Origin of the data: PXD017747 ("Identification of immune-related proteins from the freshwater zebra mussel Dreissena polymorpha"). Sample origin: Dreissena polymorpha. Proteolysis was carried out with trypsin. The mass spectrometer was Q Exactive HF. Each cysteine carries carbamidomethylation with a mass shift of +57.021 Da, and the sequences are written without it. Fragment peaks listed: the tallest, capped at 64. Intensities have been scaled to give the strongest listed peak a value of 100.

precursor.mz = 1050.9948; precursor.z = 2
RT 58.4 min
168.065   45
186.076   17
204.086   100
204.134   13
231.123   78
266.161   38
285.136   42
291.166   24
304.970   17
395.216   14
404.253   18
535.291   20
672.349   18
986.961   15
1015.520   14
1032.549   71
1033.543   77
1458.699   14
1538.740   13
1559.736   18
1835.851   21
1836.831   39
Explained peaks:
204.134,y2
291.166,y3
404.253,y4
535.291,y5
672.349,y6
1458.699,y12
1559.736,y13
1835.851,y15
986.961,y16 2+
266.161,b2
395.216,b3-H2O
Possible peptides:
- KHFETSFFFEEHMISGK - high
Calculated monoisotopic mass: 2099.9775 Da | Error: -1.2 ppm | Backbone bonds with an ion: 9 of 16 | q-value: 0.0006 | Order not shown by the fragments: F3-E4, S6-E11, G16-K17